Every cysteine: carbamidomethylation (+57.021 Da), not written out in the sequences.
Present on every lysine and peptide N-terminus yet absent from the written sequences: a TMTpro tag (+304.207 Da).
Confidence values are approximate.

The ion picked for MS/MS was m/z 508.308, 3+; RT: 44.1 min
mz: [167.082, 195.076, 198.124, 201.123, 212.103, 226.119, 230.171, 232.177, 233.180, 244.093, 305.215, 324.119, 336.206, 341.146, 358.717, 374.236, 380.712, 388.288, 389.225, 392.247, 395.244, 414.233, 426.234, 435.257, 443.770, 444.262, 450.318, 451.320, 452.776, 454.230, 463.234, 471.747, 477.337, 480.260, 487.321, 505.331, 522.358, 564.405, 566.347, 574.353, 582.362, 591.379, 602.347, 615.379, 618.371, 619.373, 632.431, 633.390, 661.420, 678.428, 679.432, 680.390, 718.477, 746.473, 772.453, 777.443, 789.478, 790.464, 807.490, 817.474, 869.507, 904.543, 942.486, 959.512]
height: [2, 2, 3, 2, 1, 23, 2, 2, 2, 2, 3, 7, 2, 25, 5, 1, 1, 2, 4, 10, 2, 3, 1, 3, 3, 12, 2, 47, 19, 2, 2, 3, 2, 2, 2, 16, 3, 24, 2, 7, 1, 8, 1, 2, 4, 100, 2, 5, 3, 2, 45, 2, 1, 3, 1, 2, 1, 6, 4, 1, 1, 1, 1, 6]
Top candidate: SLNPQDIK
How sure: very strong, 99%
Modified residues: only the fixed ones; Intensity explained: 81%; Backbone bonds with an ion: 7 of 7; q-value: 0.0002; From protein: EH domain-binding protein 1 (Ehbp1, Q69ZW3); Location: 504-511; Neutral mass: 1521.902 Da
Interpreted peaks: 451.32 [y1], 564.41 [y2], 679.43 [y3], 807.49 [y4], 904.54 [y5], 452.78 [y5^2], 392.25 [b1], 505.33 [b2], 619.37 [b3], 959.51 [b6], 661.42 [y3-H2O], 789.48 [y4-H2O], 790.46 [y4-NH3], 395.24 [y4-H2O^2], 443.77 [y5-H2O^2], 444.26 [y5-NH3^2], 487.32 [b2-H2O], 602.35 [b3-NH3], 942.49 [b6-NH3], 477.34 [a2], 591.38 [a3], 198.12 [int. PQ-CO], 212.10 [int. NP], 226.12 [int. PQ], 244.09 [int. QD], 341.15 [int. PQD], 454.23 [int. PQDI], 305.22 [intact tag]

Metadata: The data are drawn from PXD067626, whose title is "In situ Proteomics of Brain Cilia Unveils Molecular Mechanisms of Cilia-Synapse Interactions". Species: Mus musculus. Sample details: extract: streptavidin-enriched biotinylated proteins; fraction: fraction 6. The protease here was trypsin. The data were collected using HCD fragmentation.